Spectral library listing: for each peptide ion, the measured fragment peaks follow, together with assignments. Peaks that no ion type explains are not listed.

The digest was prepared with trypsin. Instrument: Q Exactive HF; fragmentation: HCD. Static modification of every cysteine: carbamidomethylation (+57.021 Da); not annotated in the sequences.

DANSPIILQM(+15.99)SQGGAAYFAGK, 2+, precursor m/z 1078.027
Peak: 183.149 / 35 (internal PI-28)
Peak: 204.135 / 43 (y2)
Peak: 211.144 / 37 (internal PI)
Peak: 258.146 / 17 (y3-17)
Peak: 275.172 / 64 (y3)
Peak: 301.113 / 20 (b3)
Peak: 324.229 / 26 (internal PII)
Peak: 388.147 / 45 (b4)
Peak: 422.240 / 64 (y4)
Peak: 581.256 / 22 (b6-17)
Peak: 585.304 / 40 (y5)
Peak: 598.284 / 36 (b6)
Peak: 656.342 / 24 (y6)
Peak: 694.343 / 32 (b7-17)
Peak: 711.367 / 23 (b7)
Peak: 807.427 / 19 (b8-17)
Peak: 824.450 / 22 (b8)
Peak: 841.422 / 45 (y9)
Peak: 884.462 / 37 (y17(2+))
Peak: 1056.514 / 48 (y11)
Peak: 1203.546 / 50 (y12)
Peak: 1267.616 / 23 (y13-64)
Peak: 1314.580 / 25 (y13-17)
Peak: 1331.606 / 57 (y13)
Peak: 1380.687 / 26 (y14-64)
Peak: 1444.689 / 100 (y14)
Peak: 1557.780 / 42 (y15)
Peak: 1767.902 / 20 (y17)
Posterior probability: 0.99

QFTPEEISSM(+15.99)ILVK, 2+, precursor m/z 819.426
Peak: 171.113 / 10 (internal TP-28)
Peak: 199.108 / 19 (internal TP)
Peak: 201.123 / 10 (internal IS)
Peak: 227.103 / 35 (internal PE)
Peak: 246.182 / 12 (y2)
Peak: 248.139 / 41 (a2)
Peak: 258.124 / 16 (b2-18)
Peak: 259.108 / 25 (b2-17)
Peak: 276.134 / 59 (b2)
Peak: 328.150 / 8 (internal TPE)
Peak: 356.145 / 37 (internal PEE)
Peak: 359.171 / 33 (b3-18)
Peak: 359.265 / 12 (y3)
Peak: 360.154 / 25 (b3-17)
Peak: 377.182 / 64 (b3)
Peak: 469.229 / 12 (internal PEEI)
Peak: 472.349 / 6 (y4)
Peak: 599.340 / 10 (y11-64(2+))
Peak: 622.333 / 7 (y11-18(2+))
Peak: 631.339 / 43 (y11(2+))
Peak: 681.864 / 20 (y12(2+))
Peak: 706.418 / 10 (y6)
Peak: 729.452 / 12 (y7-64)
Peak: 793.449 / 45 (y7)
Peak: 810.423 / 38 (prec-18(2+))
Peak: 842.533 / 6 (y8-64)
Peak: 906.535 / 23 (y8)
Peak: 971.575 / 6 (y9-64)
Peak: 1035.578 / 27 (y9)
Peak: 1164.626 / 9 (y10)
Peak: 1197.676 / 42 (y11-64)
Peak: 1261.673 / 100 (y11)
Peak: 1362.722 / 30 (y12)
Posterior probability: 0.99

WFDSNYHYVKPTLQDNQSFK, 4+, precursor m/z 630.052
Peak: 159.092 / 100 (imm W)
Peak: 294.181 / 15 (y2)
Peak: 306.160 / 29 (a2)
Peak: 381.212 / 11 (y3)
Peak: 568.962 / 8 (y14(3+))
Peak: 589.295 / 26 (y10(2+))
Peak: 623.317 / 23 (y5)
Peak: 625.794 / 38 (prec-17(4+))
Peak: 626.046 / 59 (prec-17(4+)+i)
Peak: 626.296 / 52 (prec-17(4+)+2i)
Peak: 653.341 / 10 (y11(2+))
Peak: 690.341 / 28 (y17(3+))
Peak: 702.877 / 8 (y12(2+))
Peak: 728.684 / 42 (y18(3+))
Peak: 729.018 / 63 (y18(3+)+i)
Peak: 738.342 / 30 (y6)
Peak: 777.706 / 58 (y19(3+))
Peak: 784.413 / 25 (y13(2+))
Peak: 791.036 / 9 (b19(3+))
Peak: 849.372 / 13 (y7-17)
Peak: 852.942 / 15 (y14(2+))
Peak: 866.400 / 33 (y7)
Peak: 979.483 / 17 (y8)
Peak: 1177.584 / 37 (y10)
Posterior probability: 0.99

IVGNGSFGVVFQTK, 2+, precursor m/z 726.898
Peak: 172.072 / 5 (internal GN)
Peak: 185.165 / 100 (a2)
Peak: 213.160 / 44 (b2)
Peak: 229.093 / 3 (internal GNG)
Peak: 248.161 / 16 (y2)
Peak: 270.181 / 8 (b3)
Peak: 271.140 / 4 (internal VGN)
Peak: 316.125 / 3 (internal GNGS)
Peak: 328.162 / 3 (internal VGNG)
Peak: 358.209 / 7 (y3-18)
Peak: 359.193 / 4 (y3-17)
Peak: 376.219 / 10 (y3)
Peak: 384.224 / 5 (b4)
Peak: 424.220 / 4 (b5-17)
Peak: 510.268 / 3 (b6-18)
Peak: 523.288 / 41 (y4)
Peak: 611.814 / 3 (y12-18(2+))
Peak: 622.356 / 36 (y5)
Peak: 661.353 / 4 (y13-18(2+))
Peak: 670.353 / 3 (y13(2+))
Peak: 721.424 / 9 (y6)
Peak: 778.446 / 44 (y7)
Peak: 925.515 / 34 (y8)
Peak: 1012.546 / 18 (y9)
Peak: 1069.568 / 28 (y10)
Peak: 1183.611 / 10 (y11)
Peak: 1222.622 / 7 (y12-18)
Peak: 1223.610 / 20 (y12-17)
Peak: 1240.633 / 84 (y12)
Peak: 1339.704 / 6 (y13)
Posterior probability: 0.99